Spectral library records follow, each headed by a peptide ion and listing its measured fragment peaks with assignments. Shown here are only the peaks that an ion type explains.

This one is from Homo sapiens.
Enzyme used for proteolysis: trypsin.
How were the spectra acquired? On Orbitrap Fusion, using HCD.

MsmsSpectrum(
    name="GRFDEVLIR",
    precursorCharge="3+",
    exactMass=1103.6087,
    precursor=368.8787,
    mz=[84.05, 86.10, 88.04, 102.06, 112.09, 120.08, 157.11, 158.09, 175.12, 185.17, 197.10, 199.18, 201.15, 213.16, 214.13, 227.18, 245.08, 263.10, 271.18, 288.20, 333.20, 344.17, 361.20, 384.26, 401.29, 458.22, 459.20, 476.23, 500.36, 577.27, 605.27, 676.35, 704.34],
    rel_int=[21, 94, 4, 23, 6, 27, 2, 10, 74, 5, 21, 22, 3, 3, 14, 7, 2, 3, 16, 62, 3, 2, 3, 5, 100, 3, 2, 61, 13, 22, 60, 4, 6],
    assignment=["immonium E-H2O", "immonium L/I", "immonium D", "immonium E", "immonium R-NH3", "immonium F", "y1-H2O", "y1-NH3", "y1", "int(VL-CO)", "b2-NH3", "int(LI-CO)", "y3^2", "int(VL)", "b2", "int(LI)", "int(DE)", "int(FD)", "y2-NH3", "y2", "a3", "b3-NH3", "b3", "y3-NH3", "y3", "b4-H2O", "b4-NH3", "b4", "y4", "a5", "b5", "a6", "b6"]
)
Confidence: confident

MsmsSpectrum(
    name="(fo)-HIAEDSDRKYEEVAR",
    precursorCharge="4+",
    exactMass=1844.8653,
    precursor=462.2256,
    mz=[136.08, 138.07, 157.13, 158.09, 166.06, 173.09, 175.12, 185.13, 201.09, 229.13, 246.16, 251.15, 261.14, 279.15, 345.23, 350.18, 418.22, 456.26, 457.97, 474.27, 479.23, 487.26, 517.27, 523.25, 523.59, 525.79, 576.24, 585.30, 594.25, 603.31, 618.31, 626.82, 684.33, 739.85, 740.35, 748.86, 766.38, 784.37],
    rel_int=[40, 13, 8, 9, 100, 16, 35, 6, 10, 10, 36, 24, 5, 25, 41, 12, 17, 8, 5, 35, 5, 5, 6, 6, 7, 9, 6, 7, 6, 16, 4, 14, 24, 6, 6, 18, 7, 17],
    assignment=["immonium Y", "a1", "int(IA-CO)", "y1-NH3", "b1", "int(AE-CO)", "y1", "int(IA)", "int(AE)", "y2-NH3", "y2", "a2", "b2-H2O", "b2", "y3", "b3", "y10^3", "y4-H2O", "precursor-NH3^4", "y4", "b4", "int(SDRK)", "y8-NH3^2", "y13^3", "y13^3 13C", "y8^2", "b5-H2O", "y5-H2O", "b5", "y5", "y10-NH3^2", "y10^2", "y11^2", "y12-H2O^2", "y12-H2O^2 13C", "y12^2", "y6", "y13^2"]
)
Confidence: fairly confident